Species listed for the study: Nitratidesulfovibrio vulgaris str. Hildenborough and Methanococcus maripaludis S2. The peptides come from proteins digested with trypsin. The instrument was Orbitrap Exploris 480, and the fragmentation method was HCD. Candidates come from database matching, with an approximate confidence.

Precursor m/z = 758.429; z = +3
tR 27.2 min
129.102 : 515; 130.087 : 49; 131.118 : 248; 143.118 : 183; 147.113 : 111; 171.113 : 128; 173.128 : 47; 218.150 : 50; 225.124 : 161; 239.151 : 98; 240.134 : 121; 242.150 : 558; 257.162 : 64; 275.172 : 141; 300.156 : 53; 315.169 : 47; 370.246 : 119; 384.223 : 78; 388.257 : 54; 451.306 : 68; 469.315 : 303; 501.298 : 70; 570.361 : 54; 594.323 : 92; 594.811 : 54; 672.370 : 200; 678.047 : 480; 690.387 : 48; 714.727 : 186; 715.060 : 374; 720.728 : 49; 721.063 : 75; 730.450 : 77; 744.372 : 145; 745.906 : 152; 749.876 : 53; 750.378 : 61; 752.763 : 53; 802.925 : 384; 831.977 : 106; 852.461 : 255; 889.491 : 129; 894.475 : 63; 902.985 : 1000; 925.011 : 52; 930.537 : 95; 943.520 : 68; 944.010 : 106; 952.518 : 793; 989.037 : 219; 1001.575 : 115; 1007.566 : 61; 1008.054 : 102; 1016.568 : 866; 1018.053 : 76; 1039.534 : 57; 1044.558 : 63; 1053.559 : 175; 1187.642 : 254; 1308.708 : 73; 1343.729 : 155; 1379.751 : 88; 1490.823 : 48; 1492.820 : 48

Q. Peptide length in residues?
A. 22 amino acid residues.

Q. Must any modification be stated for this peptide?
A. None to report.

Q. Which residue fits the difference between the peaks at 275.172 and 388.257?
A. gap=113.085; residue=leucine or isoleucine (L/I); residue mass=113.084

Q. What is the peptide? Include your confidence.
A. IQKVTVNFGVGEAGDRLTIGAK, probability 99%

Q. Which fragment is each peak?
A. 147.113: y1, 218.150: y2, 275.172: y3, 388.257: y4, 1001.575: y10, 1187.642: y12, 594.323: y12++, 745.906: y15++, 802.925: y16++, 852.461: y17++, 902.985: y18++, 952.518: y19++, 1016.568: y20++, 678.047: y20+++, 720.728: y21+++, 242.150: b2, 370.246: b3, 469.315: b4, 570.361: b5, 930.537: b8, 1343.729: b13, 672.370: b13++, 943.520: b18++, 129.102: y1-H2O, 130.087: y1-NH3, 257.162: y3-H2O, 894.475: y18-NH3++, 944.010: y19-NH3++, 1007.566: y20-H2O++, 1008.054: y20-NH3++, 225.124: b2-NH3, 451.306: b4-H2O, 749.876: b15-NH3++, 143.118: int IG-CO, 171.113: int IG, 315.169: int TVN, 721.063: y21+++ isotope, 750.378: b15-NH3++ isotope